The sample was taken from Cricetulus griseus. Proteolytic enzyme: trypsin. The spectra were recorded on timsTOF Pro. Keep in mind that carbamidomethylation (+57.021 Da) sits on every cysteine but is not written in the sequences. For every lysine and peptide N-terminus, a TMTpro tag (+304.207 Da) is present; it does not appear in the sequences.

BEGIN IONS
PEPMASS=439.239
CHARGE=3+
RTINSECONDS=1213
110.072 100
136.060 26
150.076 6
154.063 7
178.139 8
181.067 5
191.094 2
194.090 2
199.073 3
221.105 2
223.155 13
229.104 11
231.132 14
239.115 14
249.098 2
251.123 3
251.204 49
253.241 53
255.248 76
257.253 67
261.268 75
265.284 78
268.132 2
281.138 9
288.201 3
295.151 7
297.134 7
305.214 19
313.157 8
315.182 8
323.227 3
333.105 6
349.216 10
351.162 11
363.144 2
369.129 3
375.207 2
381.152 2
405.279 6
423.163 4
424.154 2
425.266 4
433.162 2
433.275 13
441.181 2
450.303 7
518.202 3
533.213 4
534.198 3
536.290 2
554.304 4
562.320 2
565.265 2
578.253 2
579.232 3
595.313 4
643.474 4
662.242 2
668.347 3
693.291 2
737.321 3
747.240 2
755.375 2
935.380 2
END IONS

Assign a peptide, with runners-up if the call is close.
QQSNEHLR
Match probability: 99%

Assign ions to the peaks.
110.072 imm. H, 288.201 y2, 295.151 y7^3, 305.214 tag ion, 405.279 a1, 425.266 y3, 433.275 b1, 536.290 y4-18, 554.304 y4, 668.347 y5, 755.375 y6